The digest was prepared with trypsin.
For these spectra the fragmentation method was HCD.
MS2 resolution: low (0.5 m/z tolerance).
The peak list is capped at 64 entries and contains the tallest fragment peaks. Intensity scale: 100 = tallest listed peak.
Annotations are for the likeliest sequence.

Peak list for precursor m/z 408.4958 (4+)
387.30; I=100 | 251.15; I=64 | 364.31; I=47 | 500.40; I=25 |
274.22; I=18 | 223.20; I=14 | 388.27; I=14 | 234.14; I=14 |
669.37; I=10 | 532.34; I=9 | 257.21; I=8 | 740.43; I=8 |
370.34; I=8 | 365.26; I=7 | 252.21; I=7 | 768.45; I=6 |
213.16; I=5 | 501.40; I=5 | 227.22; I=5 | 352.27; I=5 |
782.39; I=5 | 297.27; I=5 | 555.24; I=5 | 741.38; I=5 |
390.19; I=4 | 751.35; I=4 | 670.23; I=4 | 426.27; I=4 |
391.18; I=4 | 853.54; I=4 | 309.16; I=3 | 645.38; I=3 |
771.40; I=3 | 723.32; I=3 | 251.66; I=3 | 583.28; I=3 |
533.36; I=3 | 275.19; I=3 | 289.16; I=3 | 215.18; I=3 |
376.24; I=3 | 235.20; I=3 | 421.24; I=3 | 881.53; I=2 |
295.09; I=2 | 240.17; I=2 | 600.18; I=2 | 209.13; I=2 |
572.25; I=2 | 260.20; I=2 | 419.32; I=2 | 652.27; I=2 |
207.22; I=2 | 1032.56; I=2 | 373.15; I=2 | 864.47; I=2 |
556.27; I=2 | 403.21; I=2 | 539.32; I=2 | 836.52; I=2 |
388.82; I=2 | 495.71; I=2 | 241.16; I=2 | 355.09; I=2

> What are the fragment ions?
274.22 = y2 +VR, 387.30 = y3 +L, 500.40 = y4 +I, 251.15 = b2 +IH, 364.31 = b3 +L, 532.34 = b5 +PA, 1032.56 = b9, 257.21 = y2-NH3, 234.14 = b2-NH3, 223.20 = a2, 365.26 = b3 13C, 388.27 = y3 13C, 501.40 = y4 13C, 533.36 = b5 13C

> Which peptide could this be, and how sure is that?
IHLPAKEENVILVR (almost certain, 99%)

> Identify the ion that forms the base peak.
You are looking at y3 at m/z 387.30, which corresponds to the last 3 residues (LVR), charge 1+.

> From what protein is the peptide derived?
Helicase ARIP4 (RAD54L2, Q9Y4B4), residues 569 to 582.